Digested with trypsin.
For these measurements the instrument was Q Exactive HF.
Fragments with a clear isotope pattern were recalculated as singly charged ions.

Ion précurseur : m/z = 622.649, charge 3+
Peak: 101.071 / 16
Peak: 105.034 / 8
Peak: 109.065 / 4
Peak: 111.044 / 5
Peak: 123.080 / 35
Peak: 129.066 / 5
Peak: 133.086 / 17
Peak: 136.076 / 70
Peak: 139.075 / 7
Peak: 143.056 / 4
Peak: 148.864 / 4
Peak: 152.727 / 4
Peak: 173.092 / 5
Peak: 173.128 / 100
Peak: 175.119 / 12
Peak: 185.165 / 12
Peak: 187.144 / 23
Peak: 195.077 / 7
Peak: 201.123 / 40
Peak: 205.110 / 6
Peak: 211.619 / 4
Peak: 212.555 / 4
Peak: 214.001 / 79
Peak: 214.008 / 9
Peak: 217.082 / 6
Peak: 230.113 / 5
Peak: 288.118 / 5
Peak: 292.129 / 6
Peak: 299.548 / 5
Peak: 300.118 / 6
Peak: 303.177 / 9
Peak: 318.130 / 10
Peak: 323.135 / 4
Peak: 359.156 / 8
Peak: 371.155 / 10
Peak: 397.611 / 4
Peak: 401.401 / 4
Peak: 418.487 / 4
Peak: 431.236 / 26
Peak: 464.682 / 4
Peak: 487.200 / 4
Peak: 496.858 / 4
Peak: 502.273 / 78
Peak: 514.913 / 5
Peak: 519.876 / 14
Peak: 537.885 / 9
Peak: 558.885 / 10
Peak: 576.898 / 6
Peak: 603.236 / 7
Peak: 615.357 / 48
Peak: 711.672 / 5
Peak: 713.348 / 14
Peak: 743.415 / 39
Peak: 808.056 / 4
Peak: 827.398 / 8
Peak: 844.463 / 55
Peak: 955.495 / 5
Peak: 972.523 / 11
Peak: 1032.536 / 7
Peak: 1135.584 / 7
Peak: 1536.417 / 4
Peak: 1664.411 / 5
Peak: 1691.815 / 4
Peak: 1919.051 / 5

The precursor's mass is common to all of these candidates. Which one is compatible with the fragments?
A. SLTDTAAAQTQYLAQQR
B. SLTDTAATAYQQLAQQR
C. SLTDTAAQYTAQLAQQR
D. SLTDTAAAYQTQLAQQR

D; SLTDTAAAYQTQLAQQR. How many b and y ions does each candidate match? 8 for A, 8 for B, 8 for C and 11 for D.

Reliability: very high
Fragment ions: 101.071 [Q immonium], 136.076 [Y immonium], 173.092 [internal TA], 173.128 [a2], 175.119 [y1], 201.123 [b2], 217.082 [internal TD], 230.113 [internal QT], 288.118 [internal DTA], 292.129 [internal YQ], 300.118 [internal TDT-H2O], 303.177 [y2], 318.130 [internal TDT], 359.156 [internal DTAA], 431.236 [y3], 502.273 [y4], 615.357 [y5], 713.348 [b8-H2O], 743.415 [y6], 844.463 [y7], 955.495 [y8-NH3], 972.523 [y8], 1135.584 [y9], 1691.815 [b16]